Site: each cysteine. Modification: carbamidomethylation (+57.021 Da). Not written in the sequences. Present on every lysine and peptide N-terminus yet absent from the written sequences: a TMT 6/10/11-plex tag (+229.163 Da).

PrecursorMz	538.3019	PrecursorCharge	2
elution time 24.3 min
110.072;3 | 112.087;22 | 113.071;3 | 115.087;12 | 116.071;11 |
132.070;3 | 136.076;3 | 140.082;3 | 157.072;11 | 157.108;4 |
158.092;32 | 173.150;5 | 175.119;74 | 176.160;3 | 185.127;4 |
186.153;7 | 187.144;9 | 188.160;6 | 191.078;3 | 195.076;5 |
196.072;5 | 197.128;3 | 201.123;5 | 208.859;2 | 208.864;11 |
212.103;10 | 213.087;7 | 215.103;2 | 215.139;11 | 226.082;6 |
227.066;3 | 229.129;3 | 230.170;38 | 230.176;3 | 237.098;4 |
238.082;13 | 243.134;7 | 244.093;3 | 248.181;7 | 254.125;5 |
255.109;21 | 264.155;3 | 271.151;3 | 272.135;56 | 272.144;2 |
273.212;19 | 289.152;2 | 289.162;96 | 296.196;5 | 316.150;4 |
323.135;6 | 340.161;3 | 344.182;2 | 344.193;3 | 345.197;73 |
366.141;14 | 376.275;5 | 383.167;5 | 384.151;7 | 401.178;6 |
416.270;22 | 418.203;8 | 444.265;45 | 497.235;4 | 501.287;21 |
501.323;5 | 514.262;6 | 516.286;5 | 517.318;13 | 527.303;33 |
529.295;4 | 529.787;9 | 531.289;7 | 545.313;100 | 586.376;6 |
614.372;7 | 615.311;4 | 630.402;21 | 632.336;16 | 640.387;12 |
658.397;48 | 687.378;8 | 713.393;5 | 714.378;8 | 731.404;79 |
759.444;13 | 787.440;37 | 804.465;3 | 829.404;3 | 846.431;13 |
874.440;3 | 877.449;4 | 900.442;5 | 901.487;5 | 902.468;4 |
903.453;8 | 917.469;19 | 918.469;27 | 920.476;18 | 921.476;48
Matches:
#1 DVTLENR, probability 99%
Mods: only the fixed ones; Elemental formula: C42[13C]4H79N12[15N]O16; Theoretical neutral mass: 1074.5872 Da; Precursor error: +1.9 ppm; Matched intensity: 67%; Bond coverage: 6 of 6; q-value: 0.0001; Neutral mass: 1074.589 Da; Order not fixed by the main ion series: none
Identified fragments: y1 (175.119) | y2 (289.162) | y3 (418.203) | y4 (531.289) | y5 (632.336) | y6 (731.404) | b1 (345.197) | b2 (444.265) | b3 (545.313) | b4 (658.397) | b5 (787.440) | b6 (901.487) | y1-H2O (157.108) | y1-NH3 (158.092) | y2-H2O (271.151) | y2-NH3 (272.135) | y3-NH3 (401.178) | y4-NH3 (514.262) | y5-NH3 (615.311) | y6-H2O (713.393) | y6-NH3 (714.378) | b3-H2O (527.303) | b4-H2O (640.387) | a2 (416.270) | a3 (517.318) | a4 (630.402) | a5 (759.444) | precursor-H2O²⁺ (529.295) | precursor-NH3²⁺ (529.787) | int(TL-CO) (187.144) | int(TL-H2O) (197.128) | int(VT) (201.123) | int(TL) (215.139) | int(EN-H2O) (226.082) | int(LE) (243.134) | int(EN) (244.093) | int(TLE) (344.182) | imm(R-NH3) (112.087) | whole tag (230.170)

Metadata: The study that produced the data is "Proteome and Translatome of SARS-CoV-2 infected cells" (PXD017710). The sample originates from Homo sapiens. Sample conditions: run type: fraction series; material: cells; fraction: 1. Cleavage enzyme: trypsin. Fragmentation was carried out by HCD, with Q Exactive HF as the instrument.